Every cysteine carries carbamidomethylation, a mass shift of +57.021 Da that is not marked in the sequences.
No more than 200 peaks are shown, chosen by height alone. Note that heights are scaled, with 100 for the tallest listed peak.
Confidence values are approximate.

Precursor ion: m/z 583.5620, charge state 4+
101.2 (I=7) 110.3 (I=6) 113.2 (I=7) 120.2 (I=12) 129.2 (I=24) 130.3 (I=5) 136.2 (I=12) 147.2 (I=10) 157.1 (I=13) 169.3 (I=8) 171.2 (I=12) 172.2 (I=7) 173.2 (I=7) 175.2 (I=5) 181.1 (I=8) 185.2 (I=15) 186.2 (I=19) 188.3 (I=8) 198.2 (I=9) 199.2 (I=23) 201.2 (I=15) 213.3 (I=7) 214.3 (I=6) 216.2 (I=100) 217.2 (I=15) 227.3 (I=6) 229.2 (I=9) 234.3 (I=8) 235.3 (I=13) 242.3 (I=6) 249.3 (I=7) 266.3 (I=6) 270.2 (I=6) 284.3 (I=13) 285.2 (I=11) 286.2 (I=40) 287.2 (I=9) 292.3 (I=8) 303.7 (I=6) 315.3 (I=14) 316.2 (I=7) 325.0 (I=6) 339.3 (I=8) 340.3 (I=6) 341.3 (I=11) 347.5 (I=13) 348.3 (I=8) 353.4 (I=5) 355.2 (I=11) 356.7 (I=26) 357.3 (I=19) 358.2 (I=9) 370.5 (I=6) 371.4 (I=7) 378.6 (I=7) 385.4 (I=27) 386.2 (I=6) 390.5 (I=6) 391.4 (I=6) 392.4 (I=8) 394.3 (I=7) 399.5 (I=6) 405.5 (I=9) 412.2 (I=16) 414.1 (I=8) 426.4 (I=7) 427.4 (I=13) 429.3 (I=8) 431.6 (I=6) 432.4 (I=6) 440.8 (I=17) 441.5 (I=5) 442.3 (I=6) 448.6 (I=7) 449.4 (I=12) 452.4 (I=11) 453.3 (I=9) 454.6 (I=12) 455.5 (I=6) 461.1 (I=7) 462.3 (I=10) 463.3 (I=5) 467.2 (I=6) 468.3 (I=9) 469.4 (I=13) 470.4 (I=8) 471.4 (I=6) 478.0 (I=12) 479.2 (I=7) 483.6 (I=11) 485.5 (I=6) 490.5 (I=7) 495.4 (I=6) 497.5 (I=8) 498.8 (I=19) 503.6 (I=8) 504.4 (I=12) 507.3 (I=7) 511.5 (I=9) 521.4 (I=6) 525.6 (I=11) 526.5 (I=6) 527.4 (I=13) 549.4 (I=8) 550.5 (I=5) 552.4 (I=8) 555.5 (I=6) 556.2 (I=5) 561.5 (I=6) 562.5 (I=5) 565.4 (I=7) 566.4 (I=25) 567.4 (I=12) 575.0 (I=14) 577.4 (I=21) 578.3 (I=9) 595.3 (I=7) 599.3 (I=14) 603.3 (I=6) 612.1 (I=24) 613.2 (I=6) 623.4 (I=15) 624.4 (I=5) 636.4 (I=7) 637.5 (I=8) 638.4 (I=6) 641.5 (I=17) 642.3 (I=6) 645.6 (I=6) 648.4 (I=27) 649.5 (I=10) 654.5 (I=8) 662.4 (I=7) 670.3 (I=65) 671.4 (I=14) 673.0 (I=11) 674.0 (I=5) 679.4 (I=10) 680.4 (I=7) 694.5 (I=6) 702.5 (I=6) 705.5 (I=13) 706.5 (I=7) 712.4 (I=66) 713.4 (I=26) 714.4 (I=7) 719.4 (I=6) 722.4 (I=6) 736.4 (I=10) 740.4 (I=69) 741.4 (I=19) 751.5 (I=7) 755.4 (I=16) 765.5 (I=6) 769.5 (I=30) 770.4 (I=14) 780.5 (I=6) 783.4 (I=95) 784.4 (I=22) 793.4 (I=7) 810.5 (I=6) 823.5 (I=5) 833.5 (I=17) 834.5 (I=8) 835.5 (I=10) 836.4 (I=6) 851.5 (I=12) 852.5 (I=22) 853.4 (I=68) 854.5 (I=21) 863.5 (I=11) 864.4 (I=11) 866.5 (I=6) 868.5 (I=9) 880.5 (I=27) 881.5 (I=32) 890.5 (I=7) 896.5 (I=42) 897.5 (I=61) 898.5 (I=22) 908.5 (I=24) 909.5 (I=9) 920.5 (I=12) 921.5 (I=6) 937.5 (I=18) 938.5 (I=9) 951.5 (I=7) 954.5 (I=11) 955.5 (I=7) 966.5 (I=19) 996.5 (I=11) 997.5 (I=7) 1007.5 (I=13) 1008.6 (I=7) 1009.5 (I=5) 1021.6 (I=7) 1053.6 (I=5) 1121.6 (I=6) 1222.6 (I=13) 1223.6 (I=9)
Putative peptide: no peptide assigned
Measured neutral mass: 2330.219 Da

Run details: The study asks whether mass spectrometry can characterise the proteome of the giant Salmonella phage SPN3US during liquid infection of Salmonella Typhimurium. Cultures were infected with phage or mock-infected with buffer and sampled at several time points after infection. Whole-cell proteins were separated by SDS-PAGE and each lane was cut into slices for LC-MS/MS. Conditions of this sample: organism: Salmonella enterica serovar Typhimurium; material: cells; medium: M9CA medium with glucose. Proteins were cut into peptides with trypsin. The peptides were measured on Orbitrap Fusion Lumos. Fragments were measured at unit resolution, so match them within 0.5 m/z.